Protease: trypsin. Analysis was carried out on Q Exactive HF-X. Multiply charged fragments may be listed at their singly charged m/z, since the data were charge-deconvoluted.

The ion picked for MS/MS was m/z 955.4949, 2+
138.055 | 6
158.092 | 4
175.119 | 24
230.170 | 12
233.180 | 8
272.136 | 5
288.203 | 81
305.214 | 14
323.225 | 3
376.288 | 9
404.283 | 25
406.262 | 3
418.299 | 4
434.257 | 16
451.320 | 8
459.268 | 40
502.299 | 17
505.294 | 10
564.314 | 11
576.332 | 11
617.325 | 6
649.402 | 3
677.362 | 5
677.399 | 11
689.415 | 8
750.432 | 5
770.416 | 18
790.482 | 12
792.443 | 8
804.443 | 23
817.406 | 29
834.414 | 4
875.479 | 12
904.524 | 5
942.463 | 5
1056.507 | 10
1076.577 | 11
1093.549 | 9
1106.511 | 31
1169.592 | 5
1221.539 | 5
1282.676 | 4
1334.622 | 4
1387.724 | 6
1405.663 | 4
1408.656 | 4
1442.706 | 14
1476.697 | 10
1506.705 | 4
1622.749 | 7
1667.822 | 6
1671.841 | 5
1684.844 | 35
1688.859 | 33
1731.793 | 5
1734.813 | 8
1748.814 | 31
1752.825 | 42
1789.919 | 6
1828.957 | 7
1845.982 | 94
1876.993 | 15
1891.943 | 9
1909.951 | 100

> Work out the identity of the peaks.
| m/z | ion |
|---|---|
| 175.119 | y1 +R |
| 459.268 | y4 +AVN |
| 834.414 | y7 +M(ox)ID |
| 1506.705 | y13 |
| 404.283 | b1 +(tmtpro)-V |
| 564.314 | b2 +C(cam) |
| 677.399 | b3 +L |
| 790.482 | b4 +I |
| 904.524 | b5 +N |
| 1076.577 | b7 +GD |
| 158.092 | y1-NH3 |
| 272.136 | y2-NH3 |
| 770.416 | y7-CH4SO |
| 942.463 | y9-CH4SO |
| 1056.507 | y10-CH4SO |
| 1169.592 | y11-CH4SO |
| 1282.676 | y12-CH4SO |
| 1442.706 | y13-CH4SO |
| 1387.724 | b10-CH4SO |
| 376.288 | a1 |
| 649.402 | a3 |
| 305.214 | intact tag |

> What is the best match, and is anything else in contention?
(tmtpro)-VC(cam)LINGDM(ox)IDAVNR
Probability correct: 0.99
Lower-ranked matches: nothing close

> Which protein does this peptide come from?
Tubulointerstitial nephritis antigen-like (TINAGL1, A0A9F2NG98), residues 136 to 149.